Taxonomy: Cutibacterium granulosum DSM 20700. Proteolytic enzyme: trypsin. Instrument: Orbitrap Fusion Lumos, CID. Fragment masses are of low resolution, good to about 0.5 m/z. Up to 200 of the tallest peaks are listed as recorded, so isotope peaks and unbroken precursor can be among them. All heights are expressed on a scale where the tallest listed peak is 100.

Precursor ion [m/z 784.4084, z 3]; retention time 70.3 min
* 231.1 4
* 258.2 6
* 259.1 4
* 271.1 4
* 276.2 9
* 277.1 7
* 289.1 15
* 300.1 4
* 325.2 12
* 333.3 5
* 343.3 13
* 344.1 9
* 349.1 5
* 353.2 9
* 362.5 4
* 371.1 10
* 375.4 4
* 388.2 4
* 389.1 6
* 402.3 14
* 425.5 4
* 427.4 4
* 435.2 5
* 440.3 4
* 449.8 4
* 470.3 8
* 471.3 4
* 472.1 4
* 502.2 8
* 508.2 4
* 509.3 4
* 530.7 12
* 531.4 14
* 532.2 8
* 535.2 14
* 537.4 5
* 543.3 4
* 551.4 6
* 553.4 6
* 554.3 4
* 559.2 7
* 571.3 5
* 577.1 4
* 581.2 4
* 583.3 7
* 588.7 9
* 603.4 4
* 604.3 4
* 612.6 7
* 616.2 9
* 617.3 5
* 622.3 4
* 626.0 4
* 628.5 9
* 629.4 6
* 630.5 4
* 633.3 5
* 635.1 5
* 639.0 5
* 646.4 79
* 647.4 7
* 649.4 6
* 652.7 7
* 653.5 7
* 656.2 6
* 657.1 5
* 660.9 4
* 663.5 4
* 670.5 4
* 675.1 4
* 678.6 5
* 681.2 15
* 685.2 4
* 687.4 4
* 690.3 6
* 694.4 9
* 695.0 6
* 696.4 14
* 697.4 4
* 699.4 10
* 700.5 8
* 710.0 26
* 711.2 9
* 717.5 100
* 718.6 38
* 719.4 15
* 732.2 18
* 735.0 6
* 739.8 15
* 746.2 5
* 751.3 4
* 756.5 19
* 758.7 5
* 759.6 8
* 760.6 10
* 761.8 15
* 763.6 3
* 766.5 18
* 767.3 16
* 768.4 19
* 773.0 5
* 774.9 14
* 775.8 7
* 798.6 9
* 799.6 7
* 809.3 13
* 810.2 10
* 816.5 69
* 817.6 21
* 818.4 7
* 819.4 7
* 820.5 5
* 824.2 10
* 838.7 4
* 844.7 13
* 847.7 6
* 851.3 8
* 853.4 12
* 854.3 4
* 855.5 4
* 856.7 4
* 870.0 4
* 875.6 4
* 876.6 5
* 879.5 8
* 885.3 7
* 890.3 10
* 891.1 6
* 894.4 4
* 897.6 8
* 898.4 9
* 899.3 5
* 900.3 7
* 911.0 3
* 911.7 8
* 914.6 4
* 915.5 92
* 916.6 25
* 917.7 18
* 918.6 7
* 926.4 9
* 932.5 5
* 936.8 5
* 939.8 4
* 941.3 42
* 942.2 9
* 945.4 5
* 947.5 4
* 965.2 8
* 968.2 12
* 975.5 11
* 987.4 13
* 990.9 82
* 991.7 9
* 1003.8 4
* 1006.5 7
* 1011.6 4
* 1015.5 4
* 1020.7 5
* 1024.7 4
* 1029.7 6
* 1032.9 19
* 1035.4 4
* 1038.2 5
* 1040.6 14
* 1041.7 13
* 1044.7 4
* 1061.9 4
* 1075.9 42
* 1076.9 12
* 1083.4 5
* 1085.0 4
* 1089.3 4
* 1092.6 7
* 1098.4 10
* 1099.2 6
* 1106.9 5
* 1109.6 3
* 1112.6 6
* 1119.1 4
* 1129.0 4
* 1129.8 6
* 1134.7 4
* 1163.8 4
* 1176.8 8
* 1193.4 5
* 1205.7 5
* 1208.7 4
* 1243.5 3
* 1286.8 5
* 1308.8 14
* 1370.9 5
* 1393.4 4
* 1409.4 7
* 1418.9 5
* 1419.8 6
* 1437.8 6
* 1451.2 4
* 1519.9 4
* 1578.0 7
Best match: EFEFKPGGIFANVVVADEINR
P(correct): 99%
Alternative assignments: none in contention
Modifications: none
Intensity explained: 30%
Backbone bonds with an ion: 8 of 20
Observed mass: 2350.203 Da
Peaks accounted for:
- y2, 289.1
- y3, 402.3
- y4, 531.4
- b4-H2O, 535.2
- b4, 553.4
- y5, 646.4
- y5 iso1, 647.4
- y6-H2O, 699.4
- b13-H2O++, 710.0
- y6, 717.5
- y6 iso1, 718.6
- b14++, 768.4
- y7, 816.5
- y7 iso1, 817.6
- b16-H2O++, 844.7
- b16++, 853.4
- y8, 915.5
- y8 iso1, 916.6
- b18++, 975.5